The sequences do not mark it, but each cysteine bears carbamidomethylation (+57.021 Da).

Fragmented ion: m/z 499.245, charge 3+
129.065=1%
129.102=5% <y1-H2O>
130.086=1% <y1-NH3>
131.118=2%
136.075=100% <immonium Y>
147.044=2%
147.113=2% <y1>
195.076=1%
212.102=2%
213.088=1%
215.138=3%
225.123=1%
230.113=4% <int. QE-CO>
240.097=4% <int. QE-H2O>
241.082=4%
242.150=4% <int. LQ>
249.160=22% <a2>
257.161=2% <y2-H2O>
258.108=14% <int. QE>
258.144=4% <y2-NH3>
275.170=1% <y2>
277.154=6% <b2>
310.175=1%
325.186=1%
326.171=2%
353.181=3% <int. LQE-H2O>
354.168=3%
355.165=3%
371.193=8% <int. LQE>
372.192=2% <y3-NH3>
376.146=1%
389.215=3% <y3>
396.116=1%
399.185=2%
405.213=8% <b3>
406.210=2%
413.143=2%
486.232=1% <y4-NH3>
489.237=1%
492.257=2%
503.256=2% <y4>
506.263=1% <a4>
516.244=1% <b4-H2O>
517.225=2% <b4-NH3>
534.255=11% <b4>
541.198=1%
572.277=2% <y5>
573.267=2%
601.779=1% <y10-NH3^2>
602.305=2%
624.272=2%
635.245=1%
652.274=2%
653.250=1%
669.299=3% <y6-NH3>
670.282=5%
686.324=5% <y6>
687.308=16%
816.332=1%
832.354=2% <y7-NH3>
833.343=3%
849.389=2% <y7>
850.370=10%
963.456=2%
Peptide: YLQEIYNS[Dehydrated]NNQK (confidence 90%)
PTMs: dehydration on S8 | Calculated monoisotopic mass: 1494.7103 Da | Bonds covered: 10 of 11 | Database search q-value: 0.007 | Organism: Homo sapiens | Residues the ladder does not order: Y1-L2

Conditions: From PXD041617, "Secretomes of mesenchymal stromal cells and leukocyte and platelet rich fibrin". The sample material stems from Homo sapiens. Sample details: material: L-PRF conditioned medium; extract: conditioned medium, 3 kDa ultrafiltration. Digestion protease: trypsin. Recorded with HCD fragmentation (instrument: LTQ Orbitrap Elite).